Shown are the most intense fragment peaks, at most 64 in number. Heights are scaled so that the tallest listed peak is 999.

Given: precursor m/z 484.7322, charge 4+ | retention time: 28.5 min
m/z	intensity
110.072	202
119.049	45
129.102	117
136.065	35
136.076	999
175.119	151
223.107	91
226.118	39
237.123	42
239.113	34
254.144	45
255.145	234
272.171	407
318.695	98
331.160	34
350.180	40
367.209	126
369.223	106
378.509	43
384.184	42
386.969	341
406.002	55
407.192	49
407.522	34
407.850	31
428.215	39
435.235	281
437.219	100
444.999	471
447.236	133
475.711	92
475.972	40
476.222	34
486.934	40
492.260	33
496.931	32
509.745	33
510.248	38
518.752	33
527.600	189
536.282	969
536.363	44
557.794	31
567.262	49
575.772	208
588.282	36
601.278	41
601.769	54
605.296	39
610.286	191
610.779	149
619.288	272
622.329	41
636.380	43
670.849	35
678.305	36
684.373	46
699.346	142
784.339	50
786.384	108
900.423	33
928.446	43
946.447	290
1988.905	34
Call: KTHPQGHSYNSYTYPR
Confidence: very high
Modifications: none
Chemical formula: C86H122N26O26
Precursor mass error: -1.4 ppm
Protein match: Serine/threonine-protein kinase PAK 5 (PAK5, Q9P286)
Location: 305-320
Species: Homo sapiens
Residues the ladder does not order: K1-H3, P4-S8
Peak identities: 110.072 [immonium H] | 136.076 [immonium Y] | 175.119 [y1] | 226.118 [internal-PQ] | 239.113 [internal-TH] | 255.145 [y2-NH3] | 272.171 [y2] | 350.180 [y5++] | 367.209 [b3] | 384.184 [b10+++] | 428.215 [b8-H2O++] | 435.235 [y3] | 437.219 [b8++] | 447.236 [b4-NH3] | 509.745 [b9-H2O++] | 510.248 [b9-H2O++ isotope] | 518.752 [b9++] | 536.282 [y4] | 567.262 [b10-NH3++] | 575.772 [b10++] | 610.286 [b11-H2O++] | 610.779 [b11-NH3++] | 619.288 [b11++] | 699.346 [y5] | 786.384 [y6] | 900.423 [y7]

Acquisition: The origin of the sample is Homo sapiens. Fragmented by HCD.